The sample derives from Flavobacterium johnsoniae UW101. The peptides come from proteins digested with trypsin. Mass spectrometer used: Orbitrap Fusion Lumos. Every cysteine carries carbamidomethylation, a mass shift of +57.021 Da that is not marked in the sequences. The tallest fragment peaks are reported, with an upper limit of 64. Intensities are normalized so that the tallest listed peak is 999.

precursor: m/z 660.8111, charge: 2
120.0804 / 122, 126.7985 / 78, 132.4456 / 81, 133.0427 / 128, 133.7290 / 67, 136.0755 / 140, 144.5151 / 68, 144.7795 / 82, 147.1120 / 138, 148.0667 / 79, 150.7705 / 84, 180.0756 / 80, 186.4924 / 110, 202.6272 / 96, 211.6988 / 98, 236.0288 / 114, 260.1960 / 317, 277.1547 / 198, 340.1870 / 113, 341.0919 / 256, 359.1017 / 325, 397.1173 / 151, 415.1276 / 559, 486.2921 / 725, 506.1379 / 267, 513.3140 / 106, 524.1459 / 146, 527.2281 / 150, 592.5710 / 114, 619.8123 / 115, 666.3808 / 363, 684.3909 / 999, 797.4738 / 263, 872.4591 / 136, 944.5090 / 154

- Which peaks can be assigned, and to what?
    684.3909 y6
  486.2921 y4
  666.3808 y6-H2O
  359.1017 b3-H2O
  260.1960 y2
  506.1379 b4-H2O
  797.4738 y7
  944.5090 y8
  524.1459 b4
  147.1120 y1
  133.0427 C(cam) immonium
  340.1870 internal PEL

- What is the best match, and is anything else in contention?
  ESCM(+15.99)IPTPELK
Match probability: 99%

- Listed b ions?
  b4.

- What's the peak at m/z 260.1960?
  m/z 260.1960 is labelled y2, which refers to the last 2 residues (LK), charge 1+.